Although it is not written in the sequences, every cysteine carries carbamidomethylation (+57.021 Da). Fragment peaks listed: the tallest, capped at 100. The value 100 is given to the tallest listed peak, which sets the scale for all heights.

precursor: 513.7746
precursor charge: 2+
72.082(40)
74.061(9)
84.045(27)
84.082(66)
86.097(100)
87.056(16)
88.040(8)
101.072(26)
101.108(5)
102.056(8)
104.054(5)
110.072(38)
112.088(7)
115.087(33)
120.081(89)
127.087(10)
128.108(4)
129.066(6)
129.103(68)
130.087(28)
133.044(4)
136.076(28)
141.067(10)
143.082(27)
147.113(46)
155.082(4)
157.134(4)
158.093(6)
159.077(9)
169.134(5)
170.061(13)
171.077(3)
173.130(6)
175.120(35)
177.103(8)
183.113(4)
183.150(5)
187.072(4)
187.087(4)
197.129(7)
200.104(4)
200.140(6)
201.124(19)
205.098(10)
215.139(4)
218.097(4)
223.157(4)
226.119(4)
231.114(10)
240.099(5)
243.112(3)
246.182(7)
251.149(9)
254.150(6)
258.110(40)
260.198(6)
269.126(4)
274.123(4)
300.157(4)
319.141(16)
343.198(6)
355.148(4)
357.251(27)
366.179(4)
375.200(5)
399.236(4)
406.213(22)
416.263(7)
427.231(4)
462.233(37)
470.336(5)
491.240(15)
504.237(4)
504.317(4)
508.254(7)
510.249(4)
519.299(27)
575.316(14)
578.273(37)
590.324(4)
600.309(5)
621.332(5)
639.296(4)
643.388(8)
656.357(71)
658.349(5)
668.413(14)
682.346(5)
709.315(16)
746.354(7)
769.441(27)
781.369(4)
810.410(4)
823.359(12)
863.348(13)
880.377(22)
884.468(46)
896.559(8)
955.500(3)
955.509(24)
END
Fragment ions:
y1: 147.113
y2: 246.182
y3: 406.213
y4: 519.299
y5: 656.357
y6: 769.441
y7: 884.468
y8: 955.500
b2: 143.082
b3: 258.110
b5: 508.254
b6: 621.332
b7: 781.369
y1-H2O: 129.103
y1-NH3: 130.087
b3-H2O: 240.099
a2: 115.087
int ADI: 300.157
int DIH: 366.179
int HLCV: 510.249
imm. V: 72.082
imm. K-NH3: 84.082
imm. L/I: 86.097
imm. D: 88.040
imm. K: 101.108
imm. H: 110.072
imm. C(cam): 133.044
Best match: AADIHLCVK
Est. probability: 0.99
Elemental formula: C44H75N13O13S
Error: +1.8 ppm
Intensity explained: 48%
Bond coverage: 8 of 8
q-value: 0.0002

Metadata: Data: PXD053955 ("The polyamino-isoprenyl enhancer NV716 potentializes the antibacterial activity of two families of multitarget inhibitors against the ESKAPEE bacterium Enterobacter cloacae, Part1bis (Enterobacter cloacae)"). The specimen is from Enterobacter cloacae. The sample: strain: ATCC 23355; material: cell lysate; extract: streptavidin enrichment of click-labelled proteins. Protease: trypsin. The peptides were measured on Q Exactive Plus. Fragments with a clear isotope pattern were recalculated as singly charged ions.